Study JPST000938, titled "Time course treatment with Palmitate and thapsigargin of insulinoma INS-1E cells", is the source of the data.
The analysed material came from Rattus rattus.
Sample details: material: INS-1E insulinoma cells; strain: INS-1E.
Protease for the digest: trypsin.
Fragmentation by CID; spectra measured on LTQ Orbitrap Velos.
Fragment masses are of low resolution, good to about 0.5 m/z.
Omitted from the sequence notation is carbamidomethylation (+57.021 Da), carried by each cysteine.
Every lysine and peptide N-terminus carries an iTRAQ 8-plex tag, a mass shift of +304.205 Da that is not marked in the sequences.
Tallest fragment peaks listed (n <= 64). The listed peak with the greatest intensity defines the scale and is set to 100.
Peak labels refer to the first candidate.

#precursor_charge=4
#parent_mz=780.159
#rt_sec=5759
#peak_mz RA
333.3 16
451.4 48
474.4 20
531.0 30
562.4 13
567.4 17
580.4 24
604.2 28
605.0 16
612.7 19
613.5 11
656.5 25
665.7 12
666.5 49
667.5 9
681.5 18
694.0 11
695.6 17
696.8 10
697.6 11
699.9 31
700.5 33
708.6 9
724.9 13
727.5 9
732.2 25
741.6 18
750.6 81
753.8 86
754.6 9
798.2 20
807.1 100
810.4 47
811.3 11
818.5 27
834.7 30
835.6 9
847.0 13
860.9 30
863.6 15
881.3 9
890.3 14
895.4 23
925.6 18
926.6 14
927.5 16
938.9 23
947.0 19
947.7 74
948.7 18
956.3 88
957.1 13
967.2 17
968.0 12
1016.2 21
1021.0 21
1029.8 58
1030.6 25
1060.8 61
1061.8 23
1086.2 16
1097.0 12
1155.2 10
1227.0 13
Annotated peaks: 451.4 (y1), 474.4 (y5(2+) or b6(2+)), 562.4 (y2-H2O), 567.4 (b2), 580.4 (y2), 656.5 (y8(2+)), 666.5 (b3), 667.5 (b3 M+1), 695.6 (y3), 699.9 (y9(2+)), 750.6 (y10(2+)), 753.8 (b11(2+)), 807.1 (y11(2+)), 810.4 (y4 or b12(2+)), 834.7 (b5), 835.6 (b5 M+1), 860.9 (b13(2+)), 863.6 (y12(2+)), 927.5 (y13(2+)), 956.3 (y14(2+)), 1029.8 (y15(2+)), 1060.8 (b7), 1061.8 (b7 M+1), 1086.2 (y16(2+) or b17(2+)), 1227.0 (y19(2+))
Possible sequences: {"VYVPALIFGQLLTSSNYDDDEK, carrying a sodium ion in place of a proton (+21.982 Da) at an undetermined site": "highly likely"}